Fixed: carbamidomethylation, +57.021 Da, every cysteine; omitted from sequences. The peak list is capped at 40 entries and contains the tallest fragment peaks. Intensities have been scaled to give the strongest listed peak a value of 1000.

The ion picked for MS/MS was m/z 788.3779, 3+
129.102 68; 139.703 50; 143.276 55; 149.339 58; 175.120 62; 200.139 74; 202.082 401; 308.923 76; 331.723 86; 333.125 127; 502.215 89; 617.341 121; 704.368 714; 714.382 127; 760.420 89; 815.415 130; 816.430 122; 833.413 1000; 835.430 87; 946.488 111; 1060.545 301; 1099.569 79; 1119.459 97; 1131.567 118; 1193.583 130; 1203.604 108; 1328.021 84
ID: SNMVEGEKDEIANIESQTVNR
How sure: 0.99
Monoisotopic mass: 2362.1071 Da
Precursor error: +2.0 ppm
Matched intensity: 72%
Bonds covered: 10 of 20
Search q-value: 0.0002
Organism: Trichoplusia ni
Measured neutral mass: 2362.112 Da
Order not shown by the fragments: S1-N2, V4-E10, Q17-N20
Peak annotations:
y1: 175.120
y5: 617.341
y6: 704.368
y7: 833.413
y8: 946.488
y9: 1060.545
y10: 1131.567
b2: 202.082
b3: 333.125
b10: 1119.459
y7-H2O: 815.415
int(EKDE): 502.215

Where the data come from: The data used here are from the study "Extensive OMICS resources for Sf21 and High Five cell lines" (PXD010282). The study's record names Spodoptera frugiperda and Trichoplusia ni. The sample: strain: High Five; material: cells; extract: tryptic peptides, high pH reversed-phase prefractionated; method: MaxQuant Andromeda peak list, HCD FTMS. Digestion enzyme: trypsin. Note that fragments of known charge are reported as if singly charged.